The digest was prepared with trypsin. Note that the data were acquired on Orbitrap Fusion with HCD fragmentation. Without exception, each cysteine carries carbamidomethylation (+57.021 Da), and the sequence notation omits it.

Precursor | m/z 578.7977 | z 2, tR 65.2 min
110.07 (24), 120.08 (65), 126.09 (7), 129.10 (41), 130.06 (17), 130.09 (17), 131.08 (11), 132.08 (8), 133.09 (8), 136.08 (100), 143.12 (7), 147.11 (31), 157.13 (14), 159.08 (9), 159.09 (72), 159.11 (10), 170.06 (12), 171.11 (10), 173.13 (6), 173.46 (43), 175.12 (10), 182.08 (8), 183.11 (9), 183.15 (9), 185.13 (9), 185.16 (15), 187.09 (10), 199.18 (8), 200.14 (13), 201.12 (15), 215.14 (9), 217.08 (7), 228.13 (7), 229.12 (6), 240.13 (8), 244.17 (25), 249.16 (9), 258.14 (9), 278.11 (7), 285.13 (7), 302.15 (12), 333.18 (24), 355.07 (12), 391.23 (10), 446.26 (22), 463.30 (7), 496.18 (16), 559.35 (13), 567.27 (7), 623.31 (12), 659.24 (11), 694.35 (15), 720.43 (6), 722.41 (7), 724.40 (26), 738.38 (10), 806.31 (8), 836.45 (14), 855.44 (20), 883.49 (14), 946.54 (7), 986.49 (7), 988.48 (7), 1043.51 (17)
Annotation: 147.11 is y1 | 244.17 is y2 | 391.23 is y3 | 724.40 is y6 | 855.44 is y7 | 986.49 is y8 | 1043.51 is y9 | 171.11 is b2 | 302.15 is b3 | 129.10 is y1-H2O | 130.09 is y1-NH3 | 143.12 is a2 | 120.08 is imm(F) | 136.08 is imm(Y)
Candidates:
1) LGMMGIYFPK (prob. 99%)
Calculated mass: 1155.5821 Da
Error: -1.0 ppm
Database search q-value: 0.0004